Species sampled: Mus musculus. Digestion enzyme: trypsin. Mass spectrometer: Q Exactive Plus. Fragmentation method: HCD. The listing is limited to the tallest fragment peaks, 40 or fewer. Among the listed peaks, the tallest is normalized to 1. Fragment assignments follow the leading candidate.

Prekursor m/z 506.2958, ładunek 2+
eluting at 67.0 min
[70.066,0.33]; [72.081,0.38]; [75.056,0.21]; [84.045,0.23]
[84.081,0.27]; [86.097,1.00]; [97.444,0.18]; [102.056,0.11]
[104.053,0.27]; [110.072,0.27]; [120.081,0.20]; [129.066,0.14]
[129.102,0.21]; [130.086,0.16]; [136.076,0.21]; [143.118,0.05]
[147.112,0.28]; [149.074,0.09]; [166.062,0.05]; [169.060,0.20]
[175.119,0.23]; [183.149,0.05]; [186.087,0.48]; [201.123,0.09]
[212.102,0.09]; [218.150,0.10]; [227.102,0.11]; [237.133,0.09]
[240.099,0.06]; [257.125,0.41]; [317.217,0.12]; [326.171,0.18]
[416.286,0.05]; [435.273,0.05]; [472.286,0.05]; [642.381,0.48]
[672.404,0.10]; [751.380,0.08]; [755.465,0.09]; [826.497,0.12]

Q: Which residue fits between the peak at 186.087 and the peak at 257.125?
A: Difference 71.038, in line with alanine (A) (residue mass 71.037).

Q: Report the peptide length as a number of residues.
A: Residues: 10.

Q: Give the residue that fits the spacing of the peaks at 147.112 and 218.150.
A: Subtraction gives 71.038, which matches the residue mass of alanine (A) (71.037).

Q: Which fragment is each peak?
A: y1 = 147.112, y2 = 218.150, y3 = 317.217, y4 = 416.286, y6 = 642.381, y7 = 755.465, y8 = 826.497, b2 = 186.087, b3 = 257.125, y1-18 = 129.102, y1-17 = 130.086, y2-17 = 201.123, b2-17 = 169.060, b3-17 = 240.099, internal-PE = 227.102, internal-PEV = 326.171, immonium P = 70.066, immonium V = 72.081, immonium E-18 = 84.045, immonium K-17 = 84.081, immonium L/I = 86.097, immonium E = 102.056

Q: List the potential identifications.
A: GQALPEVVAK
Confidence: very high, 99%
Other possibilities: none in contention

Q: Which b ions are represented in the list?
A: b2 and b3.

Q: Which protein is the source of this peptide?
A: Cytosolic 10-formyltetrahydrofolate dehydrogenase (Aldh1l1, Q8R0Y6), residues 63 to 72.

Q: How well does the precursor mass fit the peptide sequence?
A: Since the calculated m/z is 506.2953, the error works out to +1.0 ppm.

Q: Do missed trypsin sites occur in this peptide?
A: No missed cleavages.